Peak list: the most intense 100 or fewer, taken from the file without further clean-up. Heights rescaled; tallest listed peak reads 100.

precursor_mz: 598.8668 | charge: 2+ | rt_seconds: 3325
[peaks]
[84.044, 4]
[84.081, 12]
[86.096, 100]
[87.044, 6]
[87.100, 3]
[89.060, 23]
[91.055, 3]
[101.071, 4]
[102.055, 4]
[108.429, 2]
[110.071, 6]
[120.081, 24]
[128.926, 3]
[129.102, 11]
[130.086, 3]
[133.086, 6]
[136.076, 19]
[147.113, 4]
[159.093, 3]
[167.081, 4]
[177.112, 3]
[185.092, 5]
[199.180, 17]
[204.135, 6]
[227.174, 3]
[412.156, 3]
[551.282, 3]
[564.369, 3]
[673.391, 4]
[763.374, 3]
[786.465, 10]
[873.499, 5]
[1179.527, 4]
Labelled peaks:
147.11	y1
673.39	y5
786.47	y6
873.50	y7
227.17	b2
129.10	y1-H2O
130.09	y1-NH3
199.18	a2
167.08	int PS-H2O
185.09	int PS
84.08	imm(K-NH3)
86.10	imm(L/I)
87.10	imm(L/I) isotope
Sequence: LLPSLE[+57.0215]NLLK (likely, 70%)

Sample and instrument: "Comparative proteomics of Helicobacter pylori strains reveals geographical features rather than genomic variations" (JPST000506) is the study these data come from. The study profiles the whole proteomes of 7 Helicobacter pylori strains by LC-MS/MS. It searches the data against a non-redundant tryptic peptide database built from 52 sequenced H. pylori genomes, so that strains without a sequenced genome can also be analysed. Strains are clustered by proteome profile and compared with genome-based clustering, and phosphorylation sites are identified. Experimental condition: organism: Helicobacter pylori. Protein cleavage by trypsin.